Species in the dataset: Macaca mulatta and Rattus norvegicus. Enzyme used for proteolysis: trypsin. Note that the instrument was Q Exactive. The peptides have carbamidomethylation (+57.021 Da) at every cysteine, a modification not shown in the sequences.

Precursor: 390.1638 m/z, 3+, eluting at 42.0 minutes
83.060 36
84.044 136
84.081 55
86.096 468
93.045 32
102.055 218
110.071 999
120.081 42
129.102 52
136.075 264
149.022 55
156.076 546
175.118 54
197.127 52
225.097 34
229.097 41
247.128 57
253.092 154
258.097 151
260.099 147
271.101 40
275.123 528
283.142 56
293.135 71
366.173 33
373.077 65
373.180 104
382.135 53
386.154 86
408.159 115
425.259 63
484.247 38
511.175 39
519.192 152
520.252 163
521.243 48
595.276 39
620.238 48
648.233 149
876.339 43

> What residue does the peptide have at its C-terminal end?
Histidine [H].

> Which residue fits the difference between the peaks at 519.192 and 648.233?
A difference of 129.041 is observed; it matches glutamate (E), residue mass 129.043.

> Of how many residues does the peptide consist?
The peptide is 9 residues long.

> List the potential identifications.
HHEDEIDHH
Probability: 0.99
Could also be: n/a

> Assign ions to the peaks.
* 84.044 = immonium E-H2O
* 86.096 = immonium L/I
* 102.055 = immonium E
* 110.071 = immonium H
* 156.076 = y1
* 225.097 = DH-CO internal
* 247.128 = a2
* 253.092 = DH internal
* 260.099 = b4++
* 275.123 = b2
* 293.135 = y2
* 366.173 = IDH internal
* 382.135 = HED internal
* 386.154 = b3-H2O
* 408.159 = y3
* 511.175 = HEDE internal
* 519.192 = b4
* 521.243 = y4
* 620.238 = a5
* 648.233 = b5
* 876.339 = b7